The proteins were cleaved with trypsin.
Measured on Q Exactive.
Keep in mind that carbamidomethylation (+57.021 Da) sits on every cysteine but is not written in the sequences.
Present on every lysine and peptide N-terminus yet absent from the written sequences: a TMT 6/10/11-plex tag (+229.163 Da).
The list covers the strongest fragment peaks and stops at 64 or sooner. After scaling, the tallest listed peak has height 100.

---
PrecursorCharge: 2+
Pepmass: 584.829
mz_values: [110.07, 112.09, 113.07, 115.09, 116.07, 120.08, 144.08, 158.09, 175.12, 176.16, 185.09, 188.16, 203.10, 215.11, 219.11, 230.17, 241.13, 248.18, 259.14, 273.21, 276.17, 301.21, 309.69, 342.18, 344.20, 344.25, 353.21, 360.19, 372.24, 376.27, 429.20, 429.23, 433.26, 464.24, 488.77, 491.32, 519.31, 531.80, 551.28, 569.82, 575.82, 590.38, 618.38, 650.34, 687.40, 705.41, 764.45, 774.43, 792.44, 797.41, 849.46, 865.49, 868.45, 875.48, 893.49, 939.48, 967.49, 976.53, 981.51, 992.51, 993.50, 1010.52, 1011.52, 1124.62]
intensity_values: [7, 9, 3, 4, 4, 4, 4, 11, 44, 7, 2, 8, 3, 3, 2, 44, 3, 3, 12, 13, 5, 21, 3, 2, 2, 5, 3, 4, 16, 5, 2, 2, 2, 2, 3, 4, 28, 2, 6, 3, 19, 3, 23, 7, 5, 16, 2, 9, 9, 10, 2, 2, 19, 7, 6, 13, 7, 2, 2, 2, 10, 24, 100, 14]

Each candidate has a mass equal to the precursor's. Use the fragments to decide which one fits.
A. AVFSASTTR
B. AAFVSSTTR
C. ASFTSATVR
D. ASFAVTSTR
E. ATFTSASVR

Which one? B, AAFVSSTTR.

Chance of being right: 0.99
Peak assignments:
- 175.12: y1
- 230.17: tag ion
- 519.31: b3
- 618.38: b4
- 301.21: b1
- 575.82: prec-H2O++
- 868.45: y8
- 372.24: b2
- 705.41: b5
- 273.21: a1
- 259.14: y2-NH3
- 158.09: y1-NH3
- 797.41: y7
- 774.43: b6-H2O
- 792.44: b6
- 112.09: imm. R-NH3
- 875.48: b7-H2O
- 650.34: y6
- 551.28: y5
- 893.49: b7
- 276.17: y2
- 687.40: b5-H2O
- 344.25: a2
- 491.32: a3
- 120.08: imm. F
- 360.19: y3-NH3
- 590.38: a4
- 203.10: TT internal
- 865.49: a7
- 185.09: TT-H2O internal
- 464.24: y4
- 764.45: a6
- 976.53: b8-H2O
- 219.11: AF internal